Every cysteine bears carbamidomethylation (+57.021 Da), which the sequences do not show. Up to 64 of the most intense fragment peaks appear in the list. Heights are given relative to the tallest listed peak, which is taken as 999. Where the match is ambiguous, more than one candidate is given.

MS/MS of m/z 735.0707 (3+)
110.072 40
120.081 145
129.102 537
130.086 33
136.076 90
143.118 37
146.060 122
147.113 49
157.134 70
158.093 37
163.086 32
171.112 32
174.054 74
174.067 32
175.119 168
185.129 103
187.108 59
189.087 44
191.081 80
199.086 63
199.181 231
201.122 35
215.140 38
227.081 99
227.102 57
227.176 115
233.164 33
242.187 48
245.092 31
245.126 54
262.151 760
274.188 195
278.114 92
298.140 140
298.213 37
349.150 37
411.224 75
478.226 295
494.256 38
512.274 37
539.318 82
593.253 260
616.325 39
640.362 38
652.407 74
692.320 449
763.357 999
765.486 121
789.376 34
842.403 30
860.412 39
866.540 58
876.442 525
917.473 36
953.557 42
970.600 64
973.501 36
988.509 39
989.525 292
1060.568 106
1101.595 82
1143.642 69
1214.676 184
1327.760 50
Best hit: LLKPEALTSW[+3.9949]ALIAVDTDSR (confidence 90%)
Modifications: oxidation to kynurenine on W10
Elemental formula: C98H163N25O32
Monoisotopic mass: 2202.1896 Da
Mass error: +0.3 ppm
Matched intensity: 71%
Neutral mass: 2202.190 Da
Order not shown by the fragments: K3-A6, T17-D18
Marked peaks: 143.118 int. AV-28 | 157.134 int. AL-28 | 158.093 y1-17 | 171.112 int. AV | 175.119 y1 | 185.129 int. AL | 189.087 int. TS | 199.181 a2 | 215.140 int. LT | 227.102 int. PE | 227.176 b2 | 242.187 int. LK | 245.126 y2-17 | 262.151 y2 | 278.114 int. SW[+3.9949] | 298.140 int. PEA | 298.213 int. ALI | 349.150 int. SW[+3.9949]A | 411.224 int. PEAL | 478.226 y4 | 512.274 int. PEALT | 593.253 y5 | 652.407 b6 | 692.320 y6 | 763.357 y7 | 765.486 b7 | 866.540 b8 | 876.442 y8 | 953.557 b9 | 989.525 y9 | 1060.568 y10 | 1143.642 b10 | 1214.676 b11 | 1327.760 b12

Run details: Organisms in this study: Spodoptera frugiperda and Trichoplusia ni. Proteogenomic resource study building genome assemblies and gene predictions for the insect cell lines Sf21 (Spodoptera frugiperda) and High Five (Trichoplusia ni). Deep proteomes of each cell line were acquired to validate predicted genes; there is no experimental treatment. The sample: strain: Sf21; material: cells; extract: tryptic peptides, high pH reversed-phase prefractionated; method: MaxQuant Andromeda peak list, HCD FTMS. Digestion protease: trypsin. Charge deconvolution was applied to those fragments whose charge was readable.